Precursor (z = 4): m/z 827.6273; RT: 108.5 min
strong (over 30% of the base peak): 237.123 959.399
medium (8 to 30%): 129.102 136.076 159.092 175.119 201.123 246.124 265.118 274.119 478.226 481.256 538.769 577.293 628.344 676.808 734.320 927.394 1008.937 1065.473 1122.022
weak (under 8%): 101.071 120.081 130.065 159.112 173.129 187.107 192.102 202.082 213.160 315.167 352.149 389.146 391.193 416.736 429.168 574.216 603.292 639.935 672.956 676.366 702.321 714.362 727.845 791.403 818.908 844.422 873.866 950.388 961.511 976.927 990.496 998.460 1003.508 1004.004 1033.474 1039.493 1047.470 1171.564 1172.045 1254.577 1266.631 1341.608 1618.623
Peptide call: TYSWDNAQVLLVGNKC(triox)DM(ox)EDERVVSSER, fairly high
Modifications: trioxidation on C16 and oxidation on M18; Calculated mass: 3306.4769 Da; Share of listed intensity explained: 73%; From protein: Ras-related protein Rab-3A (Rab3a, P63011); Measured neutral mass: 3306.480 Da
Marked peaks:
Q immonium: 101.071
Y immonium: 136.076
W immonium: 159.092
int VS-CO: 159.112
y1: 175.119
int VS: 187.107
int VL: 213.160
a2: 237.123
int SW-CO: 246.124
b2: 265.118
int SW: 274.119
b3: 352.149
int SWD: 389.146
y3: 391.193
y7^2: 416.736
y4: 478.226
y8^2: 481.256
y9^2: 538.769
y5: 577.293
y10^2: 603.292
y16^3: 639.935
y17^3: 672.956
y6: 676.366
y11^2: 676.808
y12-CH4SO^2: 702.321
y12^2: 734.320
y14^2: 873.866
y16-CH4SO^2: 927.394
y16-H2O^2: 950.388
y16^2: 959.399
y8: 961.511
y17^2: 1008.937
b9: 1065.473
y19^2: 1122.022
y13: 1618.623

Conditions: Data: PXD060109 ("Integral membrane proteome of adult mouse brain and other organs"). The sample was taken from Mus musculus. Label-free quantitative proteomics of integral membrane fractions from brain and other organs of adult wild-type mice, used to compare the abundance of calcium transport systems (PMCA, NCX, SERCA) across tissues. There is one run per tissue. Recorded for this sample: genotype: wild type; material: forebrain; extract: integral membrane fraction (carbonate-extracted); time: adult. Digestion protease: trypsin.